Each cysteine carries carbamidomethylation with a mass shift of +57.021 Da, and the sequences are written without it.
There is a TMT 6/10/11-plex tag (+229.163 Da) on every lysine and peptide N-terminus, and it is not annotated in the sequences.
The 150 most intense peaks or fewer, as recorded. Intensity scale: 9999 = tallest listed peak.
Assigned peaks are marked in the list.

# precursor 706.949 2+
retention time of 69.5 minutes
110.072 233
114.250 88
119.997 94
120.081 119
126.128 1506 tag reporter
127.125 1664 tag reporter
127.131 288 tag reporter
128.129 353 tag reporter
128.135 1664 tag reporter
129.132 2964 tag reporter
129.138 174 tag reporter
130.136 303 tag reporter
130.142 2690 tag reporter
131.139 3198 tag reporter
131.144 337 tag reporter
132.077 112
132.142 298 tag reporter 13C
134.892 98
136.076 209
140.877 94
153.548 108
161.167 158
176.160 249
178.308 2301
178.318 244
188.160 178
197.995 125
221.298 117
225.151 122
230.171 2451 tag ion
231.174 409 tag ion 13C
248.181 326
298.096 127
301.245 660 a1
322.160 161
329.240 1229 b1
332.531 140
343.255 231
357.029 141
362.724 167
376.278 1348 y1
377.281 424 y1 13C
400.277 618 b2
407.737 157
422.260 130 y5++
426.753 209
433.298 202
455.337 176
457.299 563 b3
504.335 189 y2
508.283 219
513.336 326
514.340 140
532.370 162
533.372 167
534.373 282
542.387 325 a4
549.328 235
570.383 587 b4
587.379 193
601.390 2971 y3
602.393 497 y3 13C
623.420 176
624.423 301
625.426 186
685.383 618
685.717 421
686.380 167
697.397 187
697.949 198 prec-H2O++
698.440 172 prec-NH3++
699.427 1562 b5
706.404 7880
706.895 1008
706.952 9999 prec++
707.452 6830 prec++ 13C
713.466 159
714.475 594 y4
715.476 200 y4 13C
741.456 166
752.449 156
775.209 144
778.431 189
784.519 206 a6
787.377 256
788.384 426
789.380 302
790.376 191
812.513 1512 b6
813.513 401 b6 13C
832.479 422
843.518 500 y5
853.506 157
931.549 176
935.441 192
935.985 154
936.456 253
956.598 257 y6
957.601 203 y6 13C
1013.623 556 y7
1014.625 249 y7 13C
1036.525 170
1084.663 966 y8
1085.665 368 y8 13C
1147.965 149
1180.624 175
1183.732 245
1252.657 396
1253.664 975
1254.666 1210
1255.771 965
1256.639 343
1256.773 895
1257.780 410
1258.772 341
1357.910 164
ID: VAGIELPQK (secure)
PTMs: only the fixed ones; Monoisotopic mass: 1411.8804 Da; Bonds covered: 8 of 8; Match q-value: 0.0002; Protein: Importin subunit beta-1 (KPNB1, Q9FJD4); Location: 119-127

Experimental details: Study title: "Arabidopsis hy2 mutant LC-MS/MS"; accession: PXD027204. The origin of the sample is Arabidopsis thaliana. Conditions of this sample: strain: Col-4; material: seedlings; genotype: wild type; medium: half-strength Murashige and Skoog, 1% sucrose, agar; fraction: 5. The proteins had been digested by trypsin. The peptide ions were fragmented by HCD; the mass spectrometer was Orbitrap Fusion Lumos.